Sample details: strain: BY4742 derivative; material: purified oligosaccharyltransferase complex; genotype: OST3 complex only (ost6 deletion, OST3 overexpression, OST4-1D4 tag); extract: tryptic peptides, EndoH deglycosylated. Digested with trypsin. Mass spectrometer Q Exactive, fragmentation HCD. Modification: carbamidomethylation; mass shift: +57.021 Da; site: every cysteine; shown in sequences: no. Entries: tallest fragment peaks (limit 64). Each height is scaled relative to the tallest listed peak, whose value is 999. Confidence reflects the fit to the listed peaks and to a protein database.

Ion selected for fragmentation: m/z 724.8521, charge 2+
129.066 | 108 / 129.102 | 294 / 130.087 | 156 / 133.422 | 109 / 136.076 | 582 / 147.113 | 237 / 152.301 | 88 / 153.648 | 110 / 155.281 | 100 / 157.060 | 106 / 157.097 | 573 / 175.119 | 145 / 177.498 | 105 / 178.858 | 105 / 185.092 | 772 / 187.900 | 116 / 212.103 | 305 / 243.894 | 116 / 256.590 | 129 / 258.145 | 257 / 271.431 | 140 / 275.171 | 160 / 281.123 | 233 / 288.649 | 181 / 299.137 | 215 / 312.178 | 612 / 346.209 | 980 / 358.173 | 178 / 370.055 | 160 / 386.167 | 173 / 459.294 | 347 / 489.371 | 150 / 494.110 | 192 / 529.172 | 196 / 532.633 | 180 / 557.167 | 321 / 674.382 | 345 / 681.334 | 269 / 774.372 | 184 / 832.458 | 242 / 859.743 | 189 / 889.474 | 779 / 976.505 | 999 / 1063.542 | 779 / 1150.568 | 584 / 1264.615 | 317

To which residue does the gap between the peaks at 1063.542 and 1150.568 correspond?
The residue matching the gap of 87.026 is serine (S), residue mass 87.032.

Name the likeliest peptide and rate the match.
SPNSSSGGTTNIAQK
Probability correct: 99%

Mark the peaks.
mz,ion
976.51,y10
346.21,y3
889.47,y9
1063.54,y11
185.09,b2
1150.57,y12
157.10,a2
459.29,y4
674.38,y6
1264.62,y13
212.10,internal PN
129.10,y1-H2O
681.33,y14^2+
258.15,y2-NH3
832.46,y8
147.11,y1
281.12,b3-H2O
299.14,b3
358.17,a4
386.17,b4
275.17,y2
130.09,y1-NH3